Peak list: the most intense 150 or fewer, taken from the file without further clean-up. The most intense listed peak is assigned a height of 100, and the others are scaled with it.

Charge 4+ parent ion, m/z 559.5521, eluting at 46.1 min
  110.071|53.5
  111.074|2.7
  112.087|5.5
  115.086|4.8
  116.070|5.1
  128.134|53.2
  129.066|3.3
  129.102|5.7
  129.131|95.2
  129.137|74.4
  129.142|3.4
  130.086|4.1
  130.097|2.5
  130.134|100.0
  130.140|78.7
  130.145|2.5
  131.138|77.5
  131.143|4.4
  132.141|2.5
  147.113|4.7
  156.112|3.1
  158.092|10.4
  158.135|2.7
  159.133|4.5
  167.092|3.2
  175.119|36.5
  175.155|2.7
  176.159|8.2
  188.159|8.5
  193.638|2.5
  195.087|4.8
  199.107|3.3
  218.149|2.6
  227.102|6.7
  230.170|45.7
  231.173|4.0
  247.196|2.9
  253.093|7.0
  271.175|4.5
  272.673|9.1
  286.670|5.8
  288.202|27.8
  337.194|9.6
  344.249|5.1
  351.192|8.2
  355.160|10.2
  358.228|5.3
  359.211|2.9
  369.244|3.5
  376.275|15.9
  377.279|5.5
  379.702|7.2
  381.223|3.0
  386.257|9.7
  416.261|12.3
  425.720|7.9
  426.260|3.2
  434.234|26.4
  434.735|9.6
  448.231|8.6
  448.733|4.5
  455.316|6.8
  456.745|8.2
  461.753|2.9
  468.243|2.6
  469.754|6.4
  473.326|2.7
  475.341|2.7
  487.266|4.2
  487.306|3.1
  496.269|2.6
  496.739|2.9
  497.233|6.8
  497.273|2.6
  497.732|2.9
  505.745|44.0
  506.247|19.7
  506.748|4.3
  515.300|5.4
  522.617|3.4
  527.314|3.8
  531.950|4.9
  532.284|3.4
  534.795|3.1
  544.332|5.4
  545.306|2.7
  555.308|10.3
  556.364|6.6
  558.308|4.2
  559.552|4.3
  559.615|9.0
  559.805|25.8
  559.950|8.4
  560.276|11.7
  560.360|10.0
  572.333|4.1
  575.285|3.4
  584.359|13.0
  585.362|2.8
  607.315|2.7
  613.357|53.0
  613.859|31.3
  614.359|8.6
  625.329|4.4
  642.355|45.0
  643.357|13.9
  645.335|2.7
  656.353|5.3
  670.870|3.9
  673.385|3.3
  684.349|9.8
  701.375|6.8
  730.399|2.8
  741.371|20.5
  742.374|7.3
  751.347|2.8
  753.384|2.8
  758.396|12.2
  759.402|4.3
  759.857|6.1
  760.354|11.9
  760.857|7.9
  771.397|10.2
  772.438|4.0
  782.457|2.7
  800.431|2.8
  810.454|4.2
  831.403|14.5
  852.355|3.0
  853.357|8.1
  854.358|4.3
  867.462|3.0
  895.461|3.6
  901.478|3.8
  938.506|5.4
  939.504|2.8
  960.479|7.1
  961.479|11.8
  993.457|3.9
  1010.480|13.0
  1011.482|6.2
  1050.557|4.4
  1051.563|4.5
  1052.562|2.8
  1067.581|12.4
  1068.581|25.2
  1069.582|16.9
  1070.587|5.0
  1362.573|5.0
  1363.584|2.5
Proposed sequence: (tmt)-RGEEGHDPK(tmt)EPEQLR - 0.99
Modifications: a TMT 6/10/11-plex tag on the N-terminus and a TMT 6/10/11-plex tag on K9; Elemental formula: C89[13C]8H157N27[15N]2O31; Precursor mass error: -0.7 ppm; Cleavages seen: 12 of 14; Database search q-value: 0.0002; Species: Homo sapiens; Order not shown by the fragments: G2-E3, P8-K9
Peak identities: 175.12 = y1+; 288.20 = y2+; 416.26 = y3+; 545.31 = y4+; 642.36 = y5+; 771.40 = y6+; 613.36 = y8++; 670.87 = y9++; 193.64 = b1++; 572.33 = b3+; 286.67 = b3++; 701.38 = b4+; 351.19 = b4++; 758.40 = b5+; 379.70 = b5++; 895.46 = b6+; 448.23 = b6++; 1010.48 = b7+; 505.75 = b7++; 531.95 = b10+++; 607.32 = b12+++; 158.09 = y1-NH3+; 271.18 = y2-NH3+; 625.33 = y5-NH3+; 753.38 = y6-H2O+; 730.40 = y10-H2O++; 555.31 = b3-NH3+; 684.35 = b4-NH3+; 741.37 = b5-NH3+; 993.46 = b7-NH3+; 496.74 = b7-H2O++; 497.23 = b7-NH3++; 673.39 = a4+; 867.46 = a6+; 559.55 = p++++; 167.09 = internal-GH-CO; 195.09 = internal-GH; 199.11 = internal-EP-CO; 227.10 = internal-EP; 253.09 = internal-HD; 355.16 = internal-PEQ; 455.32 = internal-PK(tmt); 468.24 = internal-PEQL; 487.31 = internal-K(tmt)E; 584.36 = internal-PK(tmt)E; 810.45 = internal-PK(tmt)EPE; 938.51 = internal-PK(tmt)EPEQ; 110.07 = immonium H; 112.09 = immonium R-NH3; 230.17 = tag ion; 128.13 = reporter; 129.13 = reporter; 129.14 = reporter; 129.14 = reporter; 130.13 = reporter; 130.14 = reporter; 130.15 = reporter; 131.14 = reporter; 131.14 = reporter; 111.07 = immonium H isotope; 132.14 = reporter isotope; 231.17 = tag ion isotope; 448.73 = b6++ isotope; 497.73 = b7-NH3++ isotope; 506.25 = b7++ isotope; 506.75 = b7++ 2nd isotope; 532.28 = b10+++ isotope; 585.36 = internal-PK(tmt)E isotope; 613.86 = y8++ isotope; 614.36 = y8++ 2nd isotope; 643.36 = y5+ isotope; 742.37 = b5-NH3+ isotope; 759.40 = b5+ isotope; 939.50 = internal-PK(tmt)EPEQ isotope; 1011.48 = b7+ isotope

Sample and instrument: The sample was sourced from Homo sapiens. Proteins were digested with trypsin. The data come from Q Exactive.